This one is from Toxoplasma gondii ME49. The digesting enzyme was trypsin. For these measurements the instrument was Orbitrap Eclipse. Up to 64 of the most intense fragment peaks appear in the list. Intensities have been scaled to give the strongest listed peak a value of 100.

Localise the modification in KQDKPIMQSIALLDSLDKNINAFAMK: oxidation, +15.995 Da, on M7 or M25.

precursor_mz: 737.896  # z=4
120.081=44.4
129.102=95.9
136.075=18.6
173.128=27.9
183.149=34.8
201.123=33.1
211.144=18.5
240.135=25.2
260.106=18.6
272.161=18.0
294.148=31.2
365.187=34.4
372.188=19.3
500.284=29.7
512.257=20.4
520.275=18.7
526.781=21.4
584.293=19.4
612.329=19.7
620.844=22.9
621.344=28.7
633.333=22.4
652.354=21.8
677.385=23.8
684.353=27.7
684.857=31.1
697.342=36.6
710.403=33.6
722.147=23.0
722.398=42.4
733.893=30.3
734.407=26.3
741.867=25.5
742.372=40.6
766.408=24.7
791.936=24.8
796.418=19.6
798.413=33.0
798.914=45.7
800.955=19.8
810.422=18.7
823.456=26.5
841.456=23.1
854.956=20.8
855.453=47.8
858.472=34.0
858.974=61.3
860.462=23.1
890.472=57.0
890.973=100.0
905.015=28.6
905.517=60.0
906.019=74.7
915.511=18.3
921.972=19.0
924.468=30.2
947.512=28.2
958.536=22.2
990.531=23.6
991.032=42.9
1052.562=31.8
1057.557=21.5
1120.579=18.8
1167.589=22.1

The signal assigned to y3 at 365.187, y6 at 697.342 and y14(2+) at 798.413 is compatible with M25 and not with M7. The modification is on M25: KQDKPIMQSIALLDSLDKNINAFAM[+15.9949]K.

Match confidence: confident, 99%
Labelled peaks: b2-18(2+) (120.081); y1-18 (129.102); b2-17 (240.135); int(SIA) (272.161); y2 (294.148); y3 (365.187); b3 (372.188); b4 (500.284); y4 (512.257); b9-17(2+) (520.275); y9(2+) (526.781); y10(2+) (584.293); b11-17(2+) (612.329); b11(2+) (620.844); b11(2+) 13C (621.344); y6-64 (633.333); y12-64(2+) (652.354); b12(2+) (677.385); y12(2+) (684.353); y12(2+) 13C (684.857); y6 (697.342); y13(2+) (741.867); y13(2+) 13C (742.372); y14-64(2+) (766.408); y14(2+) (798.413); y14(2+) 13C (798.914); y7 (810.422); b7-18 (823.456); b7 (841.456); y15(2+) (854.956); y16-64(2+) (858.472); y16-64(2+) 13C (858.974); y8-64 (860.462); y16(2+) (890.472); y16(2+) 13C (890.973); y8 (924.468); y18-64(2+) (958.536); y18(2+) (990.531); y18(2+) 13C (991.032); y9 (1052.562); y10 (1167.589)